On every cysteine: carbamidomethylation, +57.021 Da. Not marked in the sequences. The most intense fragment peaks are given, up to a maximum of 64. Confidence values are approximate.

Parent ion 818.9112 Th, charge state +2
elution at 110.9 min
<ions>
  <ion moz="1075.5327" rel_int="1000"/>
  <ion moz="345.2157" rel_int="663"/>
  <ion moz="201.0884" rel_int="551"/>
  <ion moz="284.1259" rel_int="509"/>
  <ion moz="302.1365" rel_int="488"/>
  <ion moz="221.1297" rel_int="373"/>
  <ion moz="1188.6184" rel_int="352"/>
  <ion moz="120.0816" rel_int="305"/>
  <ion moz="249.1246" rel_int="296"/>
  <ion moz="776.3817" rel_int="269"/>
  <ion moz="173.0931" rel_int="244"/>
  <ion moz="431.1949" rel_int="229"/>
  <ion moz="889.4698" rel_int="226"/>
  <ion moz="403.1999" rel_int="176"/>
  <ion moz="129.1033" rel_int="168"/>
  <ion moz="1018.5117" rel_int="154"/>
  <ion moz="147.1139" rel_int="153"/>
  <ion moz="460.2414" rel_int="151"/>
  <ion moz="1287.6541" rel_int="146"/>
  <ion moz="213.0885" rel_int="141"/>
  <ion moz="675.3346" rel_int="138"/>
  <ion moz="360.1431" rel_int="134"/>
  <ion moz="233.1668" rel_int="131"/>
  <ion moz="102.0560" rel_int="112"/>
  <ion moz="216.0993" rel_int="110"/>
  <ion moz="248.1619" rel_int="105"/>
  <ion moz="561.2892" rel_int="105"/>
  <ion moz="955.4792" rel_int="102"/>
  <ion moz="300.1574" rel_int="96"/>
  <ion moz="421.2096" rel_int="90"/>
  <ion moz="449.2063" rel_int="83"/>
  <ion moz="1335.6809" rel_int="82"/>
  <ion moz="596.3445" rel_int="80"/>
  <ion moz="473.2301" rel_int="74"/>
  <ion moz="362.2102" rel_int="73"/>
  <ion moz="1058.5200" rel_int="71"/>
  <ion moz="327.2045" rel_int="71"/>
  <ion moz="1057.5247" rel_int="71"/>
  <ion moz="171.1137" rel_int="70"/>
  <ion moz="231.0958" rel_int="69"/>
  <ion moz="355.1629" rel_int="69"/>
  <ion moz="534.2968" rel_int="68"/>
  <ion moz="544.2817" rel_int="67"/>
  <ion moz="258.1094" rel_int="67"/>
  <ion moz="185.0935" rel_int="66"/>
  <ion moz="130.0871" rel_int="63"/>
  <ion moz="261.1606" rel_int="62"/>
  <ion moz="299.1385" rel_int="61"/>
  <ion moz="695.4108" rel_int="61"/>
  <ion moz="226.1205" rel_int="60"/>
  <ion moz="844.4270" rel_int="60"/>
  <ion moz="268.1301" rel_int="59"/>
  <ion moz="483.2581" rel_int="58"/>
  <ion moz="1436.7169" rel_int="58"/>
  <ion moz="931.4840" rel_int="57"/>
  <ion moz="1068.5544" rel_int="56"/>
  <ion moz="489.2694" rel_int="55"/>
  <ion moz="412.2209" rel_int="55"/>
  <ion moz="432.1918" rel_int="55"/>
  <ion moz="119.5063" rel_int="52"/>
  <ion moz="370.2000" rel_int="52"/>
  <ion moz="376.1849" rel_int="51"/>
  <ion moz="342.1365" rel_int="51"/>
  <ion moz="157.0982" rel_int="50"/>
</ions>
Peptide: AETFLGELTNTDPTK [firm, 99%]
Modifications: none
Chemical formula: C71H113N17O27
Theoretical neutral mass: 1635.7992 Da
Error: +5.3 ppm
Explained intensity: 80%
Cleavages seen: 13 of 14
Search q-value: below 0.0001
Precursor neutral mass: 1635.808 Da
Fragment ions: 147.1139 [y1]; 248.1619 [y2]; 345.2157 [y3]; 460.2414 [y4]; 561.2892 [y5]; 675.3346 [y6]; 776.3817 [y7]; 889.4698 [y8]; 1018.5117 [y9]; 1075.5327 [y10]; 1188.6184 [y11]; 1335.6809 [y12]; 201.0884 [b2]; 302.1365 [b3]; 449.2063 [b4]; 129.1033 [y1-H2O]; 130.0871 [y1-NH3]; 327.2045 [y3-H2O]; 1057.5247 [y10-H2O]; 284.1259 [b3-H2O]; 431.1949 [b4-H2O]; 544.2817 [b5-H2O]; 1058.5200 [b10-H2O]; 173.0931 [a2]; 421.2096 [a4]; 171.1137 [int. LG]; 185.0935 [int. DP-CO]; 213.0885 [int. DP]; 216.0993 [int. TN]; 221.1297 [int. TF-CO]; 233.1668 [int. FL-CO]; 249.1246 [int. TF]; 261.1606 [int. FL]; 300.1574 [int. LGE]; 362.2102 [int. TFL]; 102.0560 [immonium E]; 120.0816 [immonium F]

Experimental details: The sample material stems from Candida albicans. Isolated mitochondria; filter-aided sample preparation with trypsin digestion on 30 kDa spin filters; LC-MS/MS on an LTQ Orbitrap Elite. Recorded for this sample: material: isolated mitochondria; extract: FASP trypsin digest. Proteins were proteolysed with trypsin. Measured on LTQ Orbitrap Elite (HCD).